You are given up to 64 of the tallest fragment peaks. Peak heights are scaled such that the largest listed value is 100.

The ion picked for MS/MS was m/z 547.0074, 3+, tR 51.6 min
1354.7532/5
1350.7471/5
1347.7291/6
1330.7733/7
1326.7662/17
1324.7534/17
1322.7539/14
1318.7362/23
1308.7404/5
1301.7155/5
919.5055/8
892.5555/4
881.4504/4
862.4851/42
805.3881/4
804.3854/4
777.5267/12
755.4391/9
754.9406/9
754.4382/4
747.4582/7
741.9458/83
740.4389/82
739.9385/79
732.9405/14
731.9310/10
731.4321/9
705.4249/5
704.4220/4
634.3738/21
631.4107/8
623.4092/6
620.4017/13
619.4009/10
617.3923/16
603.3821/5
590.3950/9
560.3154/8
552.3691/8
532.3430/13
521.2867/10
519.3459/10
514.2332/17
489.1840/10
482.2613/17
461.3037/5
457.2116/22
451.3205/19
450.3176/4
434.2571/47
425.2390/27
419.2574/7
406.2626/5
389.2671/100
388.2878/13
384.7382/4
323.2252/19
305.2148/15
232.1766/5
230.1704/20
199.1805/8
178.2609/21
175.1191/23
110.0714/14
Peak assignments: {"y1": 175.12, "tag ion": 305.21, "y4²⁺": 389.27, "a1": 406.26, "b1": 434.26, "b2": 521.29, "y2-NH3": 590.40, "y8²⁺": 603.38, "b3": 634.37, "b4": 747.46, "y4": 777.53, "b5": 862.49, "y5": 892.56, "b6": 919.51}
Peptide call: (tmtpro)-ESILDGLK(tmtpro)R, 95%
Mods: a TMTpro tag on the N-terminus and a TMTpro tag on K8; Formula: C60[13C]14H129N15[15N]4O21; Monoisotopic mass: 1637.9962 Da; Error: +2.6 ppm; Backbone bonds with an ion: 7 of 8; Residues whose order the peaks leave open: L7-K8

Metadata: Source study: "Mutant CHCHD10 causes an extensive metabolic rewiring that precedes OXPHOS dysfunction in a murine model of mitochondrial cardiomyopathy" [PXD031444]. The biological material was derived from Mus musculus. Sample details: material: heart. Digested with trypsin. The mass spectrometer used was Orbitrap Fusion Lumos, with HCD as the fragmentation method.